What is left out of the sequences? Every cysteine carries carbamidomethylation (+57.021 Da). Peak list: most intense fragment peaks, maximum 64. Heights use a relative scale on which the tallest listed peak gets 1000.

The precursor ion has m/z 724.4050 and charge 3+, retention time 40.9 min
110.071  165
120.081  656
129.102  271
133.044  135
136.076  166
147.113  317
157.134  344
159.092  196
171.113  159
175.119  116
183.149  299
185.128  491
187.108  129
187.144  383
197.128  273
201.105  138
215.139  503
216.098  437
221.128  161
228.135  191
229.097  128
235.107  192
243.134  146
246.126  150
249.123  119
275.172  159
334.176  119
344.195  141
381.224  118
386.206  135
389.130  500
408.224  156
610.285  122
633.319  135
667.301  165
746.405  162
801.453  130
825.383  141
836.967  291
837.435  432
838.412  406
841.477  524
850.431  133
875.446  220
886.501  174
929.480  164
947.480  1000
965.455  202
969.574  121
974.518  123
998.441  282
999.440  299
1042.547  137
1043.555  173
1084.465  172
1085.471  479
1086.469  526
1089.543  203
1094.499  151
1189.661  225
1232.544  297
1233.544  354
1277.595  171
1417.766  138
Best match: IASQVAALDLGYKPGVEAIQK - very high, 99%
PTMs: none; Molecular formula: C98H163N25O30; Monoisotopic mass: 2170.1998 Da; Matched intensity: 21%; Backbone bonds with an ion: 10 of 20; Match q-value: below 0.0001; From protein: NADH-ubiquinone oxidoreductase 75 kDa subunit, mitochondrial (NDUFS1, P15690); Location: 519-539; Organism: Bos taurus; Observed mass: 2170.193 Da
Peak identities: y8 at 841.477; b2 at 185.128; a2 at 157.134; y1 at 147.113; y16²⁺ at 836.967; y1-H2O at 129.102; y11 at 1189.661; y17²⁺ at 886.501; Y immonium at 136.076; y2 at 275.172; y13 at 1417.766; y15²⁺ at 801.453; y9 at 969.574

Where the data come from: Species sampled: Bos taurus. The sample: strain: Holstein; material: rumen epithelium. Protein digestion was performed with trypsin. MS/MS on Q Exactive HF, fragmentation by HCD.